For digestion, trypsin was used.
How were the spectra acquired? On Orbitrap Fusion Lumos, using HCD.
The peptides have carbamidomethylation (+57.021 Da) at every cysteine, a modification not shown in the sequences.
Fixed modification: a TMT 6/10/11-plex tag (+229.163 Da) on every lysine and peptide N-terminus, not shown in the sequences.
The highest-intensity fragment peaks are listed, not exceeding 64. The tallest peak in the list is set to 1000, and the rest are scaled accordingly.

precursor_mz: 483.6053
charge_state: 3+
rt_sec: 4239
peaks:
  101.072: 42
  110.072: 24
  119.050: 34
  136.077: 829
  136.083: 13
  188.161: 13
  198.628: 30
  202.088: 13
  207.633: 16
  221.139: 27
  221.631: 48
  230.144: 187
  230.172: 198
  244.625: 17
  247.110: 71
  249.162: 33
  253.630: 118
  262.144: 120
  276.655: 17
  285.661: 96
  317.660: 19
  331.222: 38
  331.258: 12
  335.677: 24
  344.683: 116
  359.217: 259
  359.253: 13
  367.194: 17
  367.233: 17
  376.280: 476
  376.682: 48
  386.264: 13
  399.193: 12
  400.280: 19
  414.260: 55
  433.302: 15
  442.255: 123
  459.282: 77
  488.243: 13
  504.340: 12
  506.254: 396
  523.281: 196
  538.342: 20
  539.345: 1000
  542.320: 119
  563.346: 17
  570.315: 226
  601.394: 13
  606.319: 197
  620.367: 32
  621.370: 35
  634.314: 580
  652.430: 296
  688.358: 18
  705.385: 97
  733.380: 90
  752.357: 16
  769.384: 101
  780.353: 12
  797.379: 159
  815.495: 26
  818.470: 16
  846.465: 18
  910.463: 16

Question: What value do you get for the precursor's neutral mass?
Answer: Evaluating 3 × (m/z − 1.00728) gives 1447.794 Da.

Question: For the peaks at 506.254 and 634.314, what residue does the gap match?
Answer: The observed gap, 128.060, agrees with the residue mass of glutamine (Q), 128.059.

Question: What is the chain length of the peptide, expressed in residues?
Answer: A total of 7 residues.

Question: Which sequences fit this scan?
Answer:
* EM[Oxidation]QYLYK - high, 99%

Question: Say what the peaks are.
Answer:
- 539.345: y2
- 136.077: imm(Y)
- 634.314: b3
- 376.280: y1
- 506.254: b2
- 652.430: y3
- 359.217: b1
- 570.315: b3-CH4SO
- 230.172: intact tag
- 606.319: a3
- 797.379: b4
- 442.255: b2-CH4SO
- 769.384: a4
- 733.380: b4-CH4SO
- 101.072: imm(Q)
- 331.222: a1
- 815.495: y4
- 846.465: b5-CH4SO
- 910.463: b5
- 359.253: y1-NH3
- 488.243: b2-H2O
- 780.353: b4-NH3

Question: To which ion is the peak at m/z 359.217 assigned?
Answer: For m/z 359.217, the assignment is b1: the first residue (E), charge 1+.